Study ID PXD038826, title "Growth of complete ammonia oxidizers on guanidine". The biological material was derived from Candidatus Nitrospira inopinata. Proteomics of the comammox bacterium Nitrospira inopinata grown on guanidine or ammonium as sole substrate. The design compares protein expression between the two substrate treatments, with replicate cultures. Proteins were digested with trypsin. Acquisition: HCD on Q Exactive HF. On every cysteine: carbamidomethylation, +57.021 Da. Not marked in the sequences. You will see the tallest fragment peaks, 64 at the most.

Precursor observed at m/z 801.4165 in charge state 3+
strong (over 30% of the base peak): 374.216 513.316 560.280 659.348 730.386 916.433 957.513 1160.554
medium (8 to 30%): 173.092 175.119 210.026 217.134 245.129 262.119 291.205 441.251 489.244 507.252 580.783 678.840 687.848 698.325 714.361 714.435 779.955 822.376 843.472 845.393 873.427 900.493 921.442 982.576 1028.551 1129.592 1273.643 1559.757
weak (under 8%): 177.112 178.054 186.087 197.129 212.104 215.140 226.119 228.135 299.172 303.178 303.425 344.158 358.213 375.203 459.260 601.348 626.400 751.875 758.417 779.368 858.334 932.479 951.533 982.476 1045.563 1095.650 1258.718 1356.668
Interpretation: (carb)-AFIGEHFAPFLTAGGIAVADAQR
Confidence in the match: medium
Assignments: 173.09 (int. TA), 175.12 (y1), 186.09 (int. AGG), 197.13 (int. LT-18), 215.14 (int. LT), 217.13 (int. PF-28), 228.14 (int. GGI), 245.13 (int. PF), 262.12 (b2), 299.17 (int. AGGI), 303.18 (y2), 358.21 (int. PFL), 374.22 (y3), 375.20 (b3), 459.26 (int. PFLT), 489.24 (y4), 507.25 (b9^2), 560.28 (y5), 580.78 (b10^2), 659.35 (y6), 678.84 (b12-18^2), 687.85 (b12^2), 698.33 (b6), 714.36 (b13-18^2), 730.39 (y7), 751.88 (b14^2), 843.47 (y8), 845.39 (b7), 900.49 (y9), 916.43 (b8), 957.51 (y10), 1028.55 (y11), 1129.59 (y12), 1160.55 (b10), 1273.64 (b11), 1356.67 (b12-18), 1559.76 (b15)